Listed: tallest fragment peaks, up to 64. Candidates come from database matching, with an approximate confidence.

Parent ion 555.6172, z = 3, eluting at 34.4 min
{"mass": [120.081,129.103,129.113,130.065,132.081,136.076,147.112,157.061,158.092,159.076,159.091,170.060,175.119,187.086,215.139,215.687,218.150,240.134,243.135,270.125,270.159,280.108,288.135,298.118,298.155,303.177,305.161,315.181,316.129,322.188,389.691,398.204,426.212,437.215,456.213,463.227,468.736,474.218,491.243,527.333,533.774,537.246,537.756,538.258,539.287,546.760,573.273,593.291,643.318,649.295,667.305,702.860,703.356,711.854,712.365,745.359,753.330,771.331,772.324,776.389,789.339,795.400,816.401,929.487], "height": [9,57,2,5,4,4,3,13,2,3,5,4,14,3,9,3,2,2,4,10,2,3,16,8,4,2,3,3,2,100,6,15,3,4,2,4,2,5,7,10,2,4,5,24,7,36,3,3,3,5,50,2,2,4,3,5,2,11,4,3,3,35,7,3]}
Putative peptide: LEEINHLAGQQEQR
Confidence: fairly confident
Chemical formula: C69H113N23O25; Calculated mass: 1663.8278 Da; Backbone bonds with an ion: 8 of 13; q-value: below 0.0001; Protein match: Uncharacterized protein (Esi_0013_0076, D8LE85); Protein positions: 236-249; Precursor neutral mass: 1663.830 Da
Annotation:
  129.113 imm. R
  158.092 y1-NH3
  175.119 y1
  215.139 a2
  243.135 b2
  303.177 y2
  533.774 y9++
  702.860 y12-H2O++
  703.356 y12-NH3++
  711.854 y12++
  745.359 y6
  776.389 y13++
  816.401 y7
  929.487 y8
Probable co-eluting peptide: EWKETDFR [z=2] - b2 316.129, y2 322.188, y3 437.215, y5 667.305, b6 789.339, y6 795.400

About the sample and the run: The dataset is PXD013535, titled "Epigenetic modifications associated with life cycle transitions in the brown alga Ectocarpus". Biological source: Ectocarpus siliculosus. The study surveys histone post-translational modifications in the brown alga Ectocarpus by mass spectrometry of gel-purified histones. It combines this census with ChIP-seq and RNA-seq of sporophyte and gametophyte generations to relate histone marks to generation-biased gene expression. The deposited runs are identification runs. Experimental condition: strain: Ec32; material: histones from isolated nuclei; extract: acid-extracted histones, SDS-PAGE gel band, protease digest. Enzyme used for proteolysis: trypsin. MS/MS on Q Exactive HF-X, fragmentation by HCD.